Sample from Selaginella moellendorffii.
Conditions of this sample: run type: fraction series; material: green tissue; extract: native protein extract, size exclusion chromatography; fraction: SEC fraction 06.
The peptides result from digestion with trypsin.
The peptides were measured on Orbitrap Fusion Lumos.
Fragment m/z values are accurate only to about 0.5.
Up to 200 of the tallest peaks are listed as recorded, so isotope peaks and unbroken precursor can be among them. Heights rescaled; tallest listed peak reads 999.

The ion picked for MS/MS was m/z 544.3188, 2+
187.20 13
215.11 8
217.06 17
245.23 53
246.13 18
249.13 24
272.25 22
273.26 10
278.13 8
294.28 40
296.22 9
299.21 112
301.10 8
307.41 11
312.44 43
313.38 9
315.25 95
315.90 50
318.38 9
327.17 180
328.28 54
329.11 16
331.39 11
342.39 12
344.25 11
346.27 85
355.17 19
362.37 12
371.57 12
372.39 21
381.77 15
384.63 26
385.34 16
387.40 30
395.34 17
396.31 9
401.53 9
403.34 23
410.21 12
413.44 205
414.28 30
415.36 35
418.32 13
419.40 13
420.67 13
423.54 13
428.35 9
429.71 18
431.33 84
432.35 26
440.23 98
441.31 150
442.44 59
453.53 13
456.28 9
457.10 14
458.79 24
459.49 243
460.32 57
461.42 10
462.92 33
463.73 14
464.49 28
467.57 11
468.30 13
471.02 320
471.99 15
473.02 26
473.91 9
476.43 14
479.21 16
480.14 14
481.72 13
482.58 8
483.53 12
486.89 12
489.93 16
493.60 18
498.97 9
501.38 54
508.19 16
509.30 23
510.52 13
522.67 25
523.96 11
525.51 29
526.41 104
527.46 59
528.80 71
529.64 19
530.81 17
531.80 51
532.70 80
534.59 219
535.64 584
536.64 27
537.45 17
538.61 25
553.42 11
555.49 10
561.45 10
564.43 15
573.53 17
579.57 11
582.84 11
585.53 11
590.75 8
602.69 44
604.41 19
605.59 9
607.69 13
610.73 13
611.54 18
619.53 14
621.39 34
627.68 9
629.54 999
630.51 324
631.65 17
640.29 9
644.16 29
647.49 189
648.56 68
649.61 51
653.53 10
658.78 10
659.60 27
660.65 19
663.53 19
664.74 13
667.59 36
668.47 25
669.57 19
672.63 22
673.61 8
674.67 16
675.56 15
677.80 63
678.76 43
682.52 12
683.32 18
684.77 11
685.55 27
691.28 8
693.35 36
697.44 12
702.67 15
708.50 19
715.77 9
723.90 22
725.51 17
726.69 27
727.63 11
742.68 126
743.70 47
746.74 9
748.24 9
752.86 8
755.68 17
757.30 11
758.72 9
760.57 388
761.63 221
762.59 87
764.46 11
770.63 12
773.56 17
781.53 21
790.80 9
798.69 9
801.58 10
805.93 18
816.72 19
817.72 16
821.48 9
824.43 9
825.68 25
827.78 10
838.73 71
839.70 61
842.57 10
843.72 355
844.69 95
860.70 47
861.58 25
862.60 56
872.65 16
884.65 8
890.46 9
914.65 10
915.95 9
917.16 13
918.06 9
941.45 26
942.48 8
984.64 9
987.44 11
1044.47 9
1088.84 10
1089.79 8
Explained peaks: 532.70 y4, 629.54 y5 +P, 315.25 y5^2, 742.68 y6 +L, 843.72 y7 +T, 471.02 y8^2 +P, 245.23 b2 +FP, 346.27 b3 +T, 459.49 b4 +L, 825.68 y7-H2O, 413.44 y7-H2O^2, 685.55 b6-H2O, 535.64 p-H2O^2, 460.32 b4 iso1, 630.51 y5 iso1, 743.70 y6 iso1, 844.69 y7 iso1
Candidates, best first:
1) FPTLPFIPR, probability 0.99
Monoisotopic mass: 1086.6226 Da | Mass error: +0.4 ppm | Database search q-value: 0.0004